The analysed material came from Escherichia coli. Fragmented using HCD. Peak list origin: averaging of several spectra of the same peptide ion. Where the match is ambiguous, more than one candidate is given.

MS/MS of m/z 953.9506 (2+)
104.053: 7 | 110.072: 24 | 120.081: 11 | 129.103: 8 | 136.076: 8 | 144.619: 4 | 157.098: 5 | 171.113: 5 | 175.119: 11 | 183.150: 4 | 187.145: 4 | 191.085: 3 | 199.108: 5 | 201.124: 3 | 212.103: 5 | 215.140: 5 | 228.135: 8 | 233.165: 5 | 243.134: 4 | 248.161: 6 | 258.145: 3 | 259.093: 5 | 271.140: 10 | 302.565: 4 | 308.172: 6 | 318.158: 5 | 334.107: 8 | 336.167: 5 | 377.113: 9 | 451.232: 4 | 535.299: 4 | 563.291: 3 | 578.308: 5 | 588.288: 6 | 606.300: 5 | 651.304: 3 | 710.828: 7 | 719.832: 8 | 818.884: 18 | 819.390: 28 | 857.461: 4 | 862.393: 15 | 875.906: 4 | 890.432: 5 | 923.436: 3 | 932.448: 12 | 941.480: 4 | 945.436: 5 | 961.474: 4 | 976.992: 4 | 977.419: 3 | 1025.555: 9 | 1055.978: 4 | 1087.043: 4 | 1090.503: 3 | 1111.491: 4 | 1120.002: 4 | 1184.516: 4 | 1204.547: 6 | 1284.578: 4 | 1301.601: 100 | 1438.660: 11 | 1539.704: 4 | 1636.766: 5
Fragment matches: y10 1301.601; y13++ 13C 819.390; Imm-H 110.072; y13++ 818.884; y6 862.393; y1 175.119; b12 1438.660; b2 271.140; int. NI 228.135; Imm-Y 136.076; a1 129.103; b12-H2O++ 710.828; Imm-M 104.053; b5-H2O 588.288; y9 1204.547; a5 578.308; precursor-NH3++ 945.436; int. PT 199.108; b1 157.098; int. PTH-H2O 318.158; b5 606.300; y13 1636.766; int. NP 212.103; int. PT-CO 171.113; int. PTH 336.167; y14++ 875.906; b4-H2O 451.232; y12 1539.704; y10-NH3 1284.578; y7 977.419; y8 1090.503; y10++ 651.304
Ranked matches:
1. [+43.0058]-LNPTHPNIDYVMYMR (0.99)
PTMs: carbamylation on the N-terminus | Elemental formula: C84H127N23O24S2 | Calculated mass: 1905.8866 Da | Bond coverage: 10 of 14 | Protein: Outer membrane protein assembly factor BamD (bamD, P0AC02) | Species: Escherichia coli | Order not shown by the fragments: T4-H5, Y10-M12, Y13-M14